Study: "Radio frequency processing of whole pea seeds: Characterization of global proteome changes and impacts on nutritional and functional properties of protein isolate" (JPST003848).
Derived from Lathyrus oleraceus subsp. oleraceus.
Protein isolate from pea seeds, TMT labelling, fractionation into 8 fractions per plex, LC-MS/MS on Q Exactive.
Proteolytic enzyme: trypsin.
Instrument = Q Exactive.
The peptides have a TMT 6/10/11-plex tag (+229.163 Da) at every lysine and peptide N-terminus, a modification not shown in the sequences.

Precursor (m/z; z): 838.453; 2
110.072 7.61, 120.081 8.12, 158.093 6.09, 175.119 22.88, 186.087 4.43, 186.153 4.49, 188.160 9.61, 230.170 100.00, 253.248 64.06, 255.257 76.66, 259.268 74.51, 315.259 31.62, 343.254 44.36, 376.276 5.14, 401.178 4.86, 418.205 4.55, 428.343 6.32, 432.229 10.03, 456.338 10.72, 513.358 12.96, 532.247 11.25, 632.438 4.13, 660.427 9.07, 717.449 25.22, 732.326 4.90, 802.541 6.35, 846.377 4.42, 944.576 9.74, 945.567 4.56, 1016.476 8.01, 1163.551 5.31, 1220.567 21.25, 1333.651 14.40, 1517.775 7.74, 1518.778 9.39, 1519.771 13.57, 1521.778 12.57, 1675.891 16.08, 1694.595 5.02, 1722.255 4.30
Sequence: LLGFGINAENNER
Assignment confidence: tentative, 50%
Alternatives: LIGFGINAENNER (tentative, 50%)
Annotated peaks, assuming the first:
120.081	Imm-F
158.093	y1-NH3
175.119	y1
230.170	tag ion
315.259	a1
343.254	b1
401.178	y3-NH3
418.205	y3
428.343	a2
456.338	b2
513.358	b3
532.247	y4
632.438	a4
660.427	b4
717.449	b5
732.326	y6
846.377	y7
944.576	b7
1016.476	y9
1163.551	y10
1220.567	y11
1333.651	y12
1675.891	prec